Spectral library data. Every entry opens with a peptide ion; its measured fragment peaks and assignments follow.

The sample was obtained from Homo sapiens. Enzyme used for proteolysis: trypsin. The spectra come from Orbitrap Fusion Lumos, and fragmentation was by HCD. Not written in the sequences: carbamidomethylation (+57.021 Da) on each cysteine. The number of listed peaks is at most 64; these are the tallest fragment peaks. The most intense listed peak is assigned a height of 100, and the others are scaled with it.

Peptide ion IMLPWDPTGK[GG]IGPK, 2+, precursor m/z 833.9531
141.710 2
145.519 2
145.630 3
157.849 2
169.133 8
178.214 30
178.233 3
183.149 3
217.136 29 a2
235.141 2
245.132 53 b2
256.144 13 int(PW-CO)
258.163 2
284.139 20 int(PW)
301.187 9 y3
358.215 5 b3
397.225 3 int(LPW)
399.166 47 int(PWD)
414.271 5 y4
456.170 3
456.267 3 y8(2+)
487.733 3
512.250 7 int(LPWD)
513.301 3
513.791 3
539.300 2
598.312 5 y10-NH3(2+)
606.821 5 y10(2+)
607.322 6 y10(2+) iso1
611.349 5 int(PTGK[GG]I)
619.337 6
646.339 4 y11-H2O(2+)
655.348 97 y11(2+)
655.454 2
711.890 21 y12(2+)
712.392 28 y12(2+) iso1
713.427 4 y6
726.379 3
840.413 9
840.747 14
841.082 14
896.423 3
911.529 100 y8
968.558 3
1009.508 8
1020.482 3
1026.554 53 y9
1066.533 4
1163.056 3
1211.596 4
1212.624 21 y10
1237.659 4
1282.574 4
1291.683 4 y11-H2O
1309.684 65 y11
1422.748 4
1423.778 6
Assignment confidence: almost certain, 99%

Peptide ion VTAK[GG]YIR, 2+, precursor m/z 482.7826
104.053 4
110.071 16
120.065 9
120.080 15
129.102 16
130.085 3
136.076 3 imm. Y
138.807 3
143.117 60
147.112 4
171.112 22
175.119 16 y1
178.223 24
201.123 8 b2
219.149 6
226.636 4
266.126 4
272.163 4 b3
288.204 10 y2
322.187 6
369.220 11
388.724 5
397.731 20
434.234 5 y3-NH3
447.264 4
451.268 21 y3
479.099 4
487.271 5
542.809 4
566.703 4
601.328 7
601.828 8
693.406 19 y4
706.296 6
731.400 5
737.427 6
794.453 100
Assignment confidence: almost certain, 98%

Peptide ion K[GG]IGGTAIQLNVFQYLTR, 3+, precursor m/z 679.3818
175.120 8 y1
178.217 100
215.138 7 int(LT)
228.135 5 int(LN)
242.151 7 int(IQ)
269.122 6
276.136 7 int(FQ)
276.167 10 y2
285.126 5
328.231 6 a2
348.648 6
389.251 10 y3
418.817 6
442.258 14 b8(2+)
490.558 6
552.316 20 y4
605.351 11 b11(2+)
624.352 6 b6-H2O
642.359 48 b6
681.381 11
755.440 28 b7
822.414 14
827.441 92 y6
837.447 7
883.500 40 b8
926.511 29 y7
936.480 10
996.591 9 b9
1018.561 8
1023.535 9 y8-NH3
1040.549 51 y8
1110.625 8 b10
1136.606 13 y9-NH3
1153.646 27 y9
1282.701 8
Assignment confidence: almost certain, 99%